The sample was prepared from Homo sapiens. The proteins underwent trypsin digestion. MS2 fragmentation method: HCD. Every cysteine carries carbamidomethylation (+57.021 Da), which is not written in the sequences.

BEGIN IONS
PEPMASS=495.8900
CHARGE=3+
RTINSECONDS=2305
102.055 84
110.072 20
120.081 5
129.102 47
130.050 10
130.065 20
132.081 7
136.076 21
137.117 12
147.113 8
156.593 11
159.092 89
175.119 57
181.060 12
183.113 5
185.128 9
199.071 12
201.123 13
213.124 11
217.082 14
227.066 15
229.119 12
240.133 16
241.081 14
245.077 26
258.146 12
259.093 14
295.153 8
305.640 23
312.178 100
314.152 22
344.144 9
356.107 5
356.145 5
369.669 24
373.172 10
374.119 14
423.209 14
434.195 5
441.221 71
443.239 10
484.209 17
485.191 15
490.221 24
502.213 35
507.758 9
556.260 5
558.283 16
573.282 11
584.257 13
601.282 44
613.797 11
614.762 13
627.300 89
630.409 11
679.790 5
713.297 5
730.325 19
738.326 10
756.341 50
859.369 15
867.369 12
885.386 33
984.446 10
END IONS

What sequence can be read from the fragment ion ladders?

A precursor at m/z 495.8900 with charge 3+ means a neutral mass of 1484.648 Da.

y-ion series, C-terminus onward, starting at 19.018 (water plus a proton):
y1 175.119: +156.101 = R
y2 312.178: +137.059 = H
y3 441.221: +129.043 = a mass that would fit E
y4 627.300: +186.079 = W
y5 756.341: +129.041 = E
y6 885.386: +129.045 = E
y7 984.446: +99.060 = V
Remainder from the last y ion to MH+: 501.21 = a gap (residues unknown)

With a proton (1.007) as the starting point, the b ladder from the N-terminus reads:
b2 258.146: +257.139 = possibly E + K, or R + T (order not shown)
b3 373.172: +115.026 = D
b4 502.213: +129.041 = E
b5 601.282: +99.069 = V
b6 730.325: +129.043 = E
b7 859.369: +129.044 = E

Reading, N- to C-terminus: <gap 257.139>DEVEEW<gap 129.043>HR (unresolved stretches are given as masses).

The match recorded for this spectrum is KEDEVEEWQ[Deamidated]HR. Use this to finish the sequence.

257.139 = KE (calculated 257.138)
129.043 = Q[Deamidated] (calculated 129.043)
Total: 1484.653 Da calculated, 1484.648 Da from the precursor.

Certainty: near certain
Assigned peaks:
175.119: y1+
312.178: y2+
156.593: y2++
441.221: y3+
627.300: y4+
314.152: y4++
756.341: y5+
885.386: y6+
984.446: y7+
614.762: y9++
258.146: b2+
373.172: b3+
502.213: b4+
601.282: b5+
730.325: b6+
859.369: b7+
295.153: y2-NH3+
423.209: y3-H2O+
305.640: y4-NH3++
738.326: y5-H2O+
369.669: y5-H2O++
867.369: y6-H2O+
434.195: y6-H2O++
240.133: b2-H2O+
356.145: b3-NH3+
484.209: b4-H2O+
485.191: b4-NH3+
584.257: b5-NH3+
713.297: b6-NH3+
490.221: precursor-NH3+++
201.123: EV-CO internal
217.082: ED-CO internal
227.066: ED-H2O internal
229.119: EV internal
241.081: EE-H2O internal
245.077: ED internal
259.093: EE internal
344.144: DEV internal
356.107: EDE-H2O internal
374.119: EDE internal
102.055: imm(E)
110.072: imm(H)
159.092: imm(W)